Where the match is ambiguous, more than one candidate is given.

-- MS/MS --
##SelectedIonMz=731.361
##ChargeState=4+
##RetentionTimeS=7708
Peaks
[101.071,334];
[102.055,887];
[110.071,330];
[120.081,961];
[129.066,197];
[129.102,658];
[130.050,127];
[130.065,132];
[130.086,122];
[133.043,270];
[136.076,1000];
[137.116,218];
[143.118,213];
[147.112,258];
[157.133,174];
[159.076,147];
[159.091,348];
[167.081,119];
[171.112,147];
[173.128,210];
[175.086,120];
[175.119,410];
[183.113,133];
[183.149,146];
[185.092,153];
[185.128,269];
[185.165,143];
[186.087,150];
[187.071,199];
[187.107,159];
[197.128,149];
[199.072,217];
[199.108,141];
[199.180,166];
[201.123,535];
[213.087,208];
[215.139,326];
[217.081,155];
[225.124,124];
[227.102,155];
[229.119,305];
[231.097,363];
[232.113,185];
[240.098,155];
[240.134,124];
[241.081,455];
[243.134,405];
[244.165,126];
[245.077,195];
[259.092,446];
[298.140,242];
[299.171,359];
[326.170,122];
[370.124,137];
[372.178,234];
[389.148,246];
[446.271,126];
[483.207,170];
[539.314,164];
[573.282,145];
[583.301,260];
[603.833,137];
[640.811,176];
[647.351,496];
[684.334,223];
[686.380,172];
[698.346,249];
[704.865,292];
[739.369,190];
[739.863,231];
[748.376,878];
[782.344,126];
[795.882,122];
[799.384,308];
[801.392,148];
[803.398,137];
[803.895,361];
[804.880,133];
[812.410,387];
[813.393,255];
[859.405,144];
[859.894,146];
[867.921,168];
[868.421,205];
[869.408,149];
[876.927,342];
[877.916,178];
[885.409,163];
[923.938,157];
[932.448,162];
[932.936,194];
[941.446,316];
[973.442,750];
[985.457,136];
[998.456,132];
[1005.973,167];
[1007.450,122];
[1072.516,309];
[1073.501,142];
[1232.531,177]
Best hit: LGQLEEELEEEQSN[Deamidated]SELLNDRYRK [high, 99%]
Matched intensity: 38%
Backbone bonds with an ion: 13 of 23
Protein's organism: Homo sapiens
Peak labels: imm. Q 101.07; imm. E 102.06; y1-H2O 129.10; y1-NH3 130.09; imm. Y 136.08; a2 143.12; y1 147.11; b2 171.11; b3 299.17; internal LEE 372.18; y8^2+ 539.31; y9^2+ 603.83; y10^2+ 647.35; y11^2+ 704.87; y12-H2O^2+ 739.37; y12-NH3^2+ 739.86; y12^2+ 748.38; b7-NH3 782.34; b7 799.38; y13-H2O^2+ 803.40; y13-NH3^2+ 803.90; y13^2+ 812.41; y14-H2O^2+ 867.92; y14-NH3^2+ 868.42; y14^2+ 876.93; y15-H2O^2+ 932.45; y15-NH3^2+ 932.94; y15^2+ 941.45; y16^2+ 1005.97

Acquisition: Organism(s): Homo sapiens. Sample conditions: material: breast tumour tissue (FFPE) spiked with super-SILAC mix. Digestion: trypsin. Precursors were fragmented using HCD.